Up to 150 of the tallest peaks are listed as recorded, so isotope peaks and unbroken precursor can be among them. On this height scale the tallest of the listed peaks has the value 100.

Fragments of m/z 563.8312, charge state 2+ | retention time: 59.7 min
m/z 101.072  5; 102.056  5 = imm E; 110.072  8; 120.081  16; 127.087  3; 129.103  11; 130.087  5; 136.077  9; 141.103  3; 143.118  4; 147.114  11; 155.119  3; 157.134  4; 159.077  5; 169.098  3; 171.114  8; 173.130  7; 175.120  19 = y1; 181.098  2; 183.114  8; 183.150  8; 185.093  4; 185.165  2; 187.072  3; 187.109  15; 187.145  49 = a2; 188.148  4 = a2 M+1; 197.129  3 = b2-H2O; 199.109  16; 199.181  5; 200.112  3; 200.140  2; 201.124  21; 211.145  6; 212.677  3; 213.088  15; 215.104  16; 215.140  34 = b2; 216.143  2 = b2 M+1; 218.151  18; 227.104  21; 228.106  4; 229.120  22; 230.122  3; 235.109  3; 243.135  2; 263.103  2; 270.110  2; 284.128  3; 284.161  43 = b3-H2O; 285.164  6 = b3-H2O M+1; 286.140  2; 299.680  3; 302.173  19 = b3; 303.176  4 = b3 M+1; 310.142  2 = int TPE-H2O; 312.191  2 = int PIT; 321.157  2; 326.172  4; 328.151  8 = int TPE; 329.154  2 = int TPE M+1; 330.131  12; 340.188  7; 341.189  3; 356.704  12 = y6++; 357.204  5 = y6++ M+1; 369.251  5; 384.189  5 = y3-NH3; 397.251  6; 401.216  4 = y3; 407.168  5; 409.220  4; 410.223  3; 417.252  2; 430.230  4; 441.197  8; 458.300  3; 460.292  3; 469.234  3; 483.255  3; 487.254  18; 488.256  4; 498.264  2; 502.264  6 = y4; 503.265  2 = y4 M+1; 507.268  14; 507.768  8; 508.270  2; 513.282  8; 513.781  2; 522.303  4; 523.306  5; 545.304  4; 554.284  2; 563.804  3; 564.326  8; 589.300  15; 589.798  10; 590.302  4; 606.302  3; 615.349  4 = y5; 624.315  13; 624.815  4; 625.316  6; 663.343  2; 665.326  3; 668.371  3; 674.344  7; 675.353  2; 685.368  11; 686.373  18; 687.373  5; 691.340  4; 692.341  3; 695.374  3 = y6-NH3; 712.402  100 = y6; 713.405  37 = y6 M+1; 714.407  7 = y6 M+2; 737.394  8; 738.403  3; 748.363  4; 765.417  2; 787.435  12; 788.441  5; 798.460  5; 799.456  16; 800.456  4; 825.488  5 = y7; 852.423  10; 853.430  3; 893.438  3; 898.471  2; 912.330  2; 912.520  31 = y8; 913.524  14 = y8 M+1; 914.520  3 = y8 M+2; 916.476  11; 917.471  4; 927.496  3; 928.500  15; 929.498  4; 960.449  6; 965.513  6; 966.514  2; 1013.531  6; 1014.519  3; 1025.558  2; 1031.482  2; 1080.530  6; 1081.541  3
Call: TLSIPITPER (firm, 99%)
Mods: none; Theoretical neutral mass: 1125.6394 Da; Mass error: +7.5 ppm; Neutral mass: 1125.648 Da; Residues the ladder does not order: T1-L2, P8-E9

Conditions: Sample species: Homo sapiens. The sample: strain: U-2 OS; material: cells. The peptides come from proteins digested with trypsin. Data were collected with HCD fragmentation on Q Exactive HF.